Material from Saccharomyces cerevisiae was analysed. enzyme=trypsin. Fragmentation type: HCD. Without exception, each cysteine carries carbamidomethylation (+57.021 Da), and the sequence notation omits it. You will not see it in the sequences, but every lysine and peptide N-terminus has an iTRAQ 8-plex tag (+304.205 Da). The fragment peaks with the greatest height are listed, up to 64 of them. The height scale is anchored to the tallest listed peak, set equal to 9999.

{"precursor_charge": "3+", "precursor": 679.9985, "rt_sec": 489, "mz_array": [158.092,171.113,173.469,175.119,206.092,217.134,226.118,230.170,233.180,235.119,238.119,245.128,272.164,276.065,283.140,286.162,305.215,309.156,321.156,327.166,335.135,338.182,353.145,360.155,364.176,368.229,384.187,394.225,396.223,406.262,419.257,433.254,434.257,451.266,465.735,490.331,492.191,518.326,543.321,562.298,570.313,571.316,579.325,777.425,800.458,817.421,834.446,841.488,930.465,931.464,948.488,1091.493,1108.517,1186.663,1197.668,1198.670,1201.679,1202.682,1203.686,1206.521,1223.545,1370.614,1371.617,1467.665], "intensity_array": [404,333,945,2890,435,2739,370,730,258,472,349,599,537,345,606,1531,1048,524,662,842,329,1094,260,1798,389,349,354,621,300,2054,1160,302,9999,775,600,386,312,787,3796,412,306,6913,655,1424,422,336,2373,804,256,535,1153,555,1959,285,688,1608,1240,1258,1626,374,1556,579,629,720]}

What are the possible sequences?
EHPFDCNGPTQIYR, secure

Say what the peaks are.
m/z 175.119: y1
m/z 338.182: y2
m/z 451.266: y3
m/z 579.325: y4
m/z 777.425: y6
m/z 834.446: y7
m/z 948.488: y8
m/z 1108.517: y9
m/z 1223.545: y10
m/z 1370.614: y11
m/z 1467.665: y12
m/z 434.257: b1
m/z 571.316: b2
m/z 286.162: b2++
m/z 930.465: b5
m/z 465.735: b5++
m/z 158.092: y1-NH3
m/z 321.156: y2-NH3
m/z 433.254: y3-H2O
m/z 562.298: y4-NH3
m/z 817.421: y7-NH3
m/z 931.464: y8-NH3
m/z 1091.493: y9-NH3
m/z 1206.521: y10-NH3
m/z 406.262: a1
m/z 543.321: a2
m/z 217.134: int PF-CO
m/z 235.119: int HP
m/z 245.128: int PF
m/z 276.065: int DC
m/z 309.156: int PTQ-H2O
m/z 327.166: int PTQ
m/z 360.155: int PFD
m/z 384.187: int GPTQ
m/z 305.215: intact tag
m/z 1371.617: y11 iso1

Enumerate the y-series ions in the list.
y1, y2, y3, y4, y6, y7, y8, y9, y10, y11 and y12.

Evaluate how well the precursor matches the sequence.
The calculated m/z is 679.9966, so the error is +2.7 ppm.

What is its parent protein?
Low specificity L-threonine aldolase (GLY1, P37303), residues 353 to 366.